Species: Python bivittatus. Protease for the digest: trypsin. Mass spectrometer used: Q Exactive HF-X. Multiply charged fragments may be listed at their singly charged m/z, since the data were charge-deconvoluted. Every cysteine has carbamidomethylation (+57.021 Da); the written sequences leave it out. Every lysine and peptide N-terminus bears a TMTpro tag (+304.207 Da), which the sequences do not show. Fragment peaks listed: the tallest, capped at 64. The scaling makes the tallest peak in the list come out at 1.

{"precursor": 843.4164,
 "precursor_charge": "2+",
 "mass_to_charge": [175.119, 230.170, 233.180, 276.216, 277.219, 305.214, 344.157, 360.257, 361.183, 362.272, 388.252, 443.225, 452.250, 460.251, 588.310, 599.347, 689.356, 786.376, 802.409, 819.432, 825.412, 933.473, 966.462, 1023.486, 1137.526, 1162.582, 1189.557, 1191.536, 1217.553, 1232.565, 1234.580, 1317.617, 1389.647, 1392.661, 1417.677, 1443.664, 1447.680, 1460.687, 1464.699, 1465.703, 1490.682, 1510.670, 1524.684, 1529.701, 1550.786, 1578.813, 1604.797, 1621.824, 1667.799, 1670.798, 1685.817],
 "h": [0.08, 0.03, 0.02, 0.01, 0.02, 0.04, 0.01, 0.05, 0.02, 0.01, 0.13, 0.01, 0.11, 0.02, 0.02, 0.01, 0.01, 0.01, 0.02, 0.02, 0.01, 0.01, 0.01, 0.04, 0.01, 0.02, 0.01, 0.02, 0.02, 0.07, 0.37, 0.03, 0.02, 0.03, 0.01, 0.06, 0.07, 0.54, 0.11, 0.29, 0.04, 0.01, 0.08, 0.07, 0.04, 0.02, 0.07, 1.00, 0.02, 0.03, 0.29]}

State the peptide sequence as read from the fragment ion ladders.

The neutral mass calculated from the precursor m/z 843.4164 and charge 2+ is 1684.818 Da.

y ladder, starting at 19.018 for water plus a proton, read from the C-terminus:
y1 175.119: +156.101 = R
y? 361.183: +186.064 = perhaps W, or A + D, or E + G (order unknown)
y? 460.251: +99.068 = V
y? 588.310: +128.059 = Q
y? 689.356: +101.046 = T
y? 966.462: +277.106 = perhaps N + Y (order unknown)
y? 1023.486: +57.024 = G
y? 1137.526: +114.040 = N
y? 1234.580: +97.054 = P
From the last y ion to the whole peptide (MH+): 451.25 = M(+15.99) with the terminal +304.21

Result: M(ox)PNG<gap 277.106>TQV<gap 186.064>R, incomplete where a mass is shown.

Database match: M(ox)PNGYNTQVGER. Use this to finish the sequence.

277.106 Da is YN, whose residues add up to 277.106.
186.064 Da is GE, whose residues add up to 186.064.
Total: 1684.816 Da calculated, 1684.818 Da from the precursor.

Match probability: 0.99
Identified fragments: y1 = 175.119; whole tag = 305.214; y3-NH3 = 344.157; y3 = 361.183; y4-NH3 = 443.225; b1 = 452.250; y4 = 460.251; y5 = 588.310; b3-CH4SO = 599.347; y6 = 689.356; y7-NH3 = 786.376; b5-CH4SO = 819.432; b6-CH4SO = 933.473; y8 = 966.462; y9 = 1023.486; y10 = 1137.526; b8-CH4SO = 1162.582; y11-NH3 = 1217.553; y11 = 1234.580; precursor = 1685.817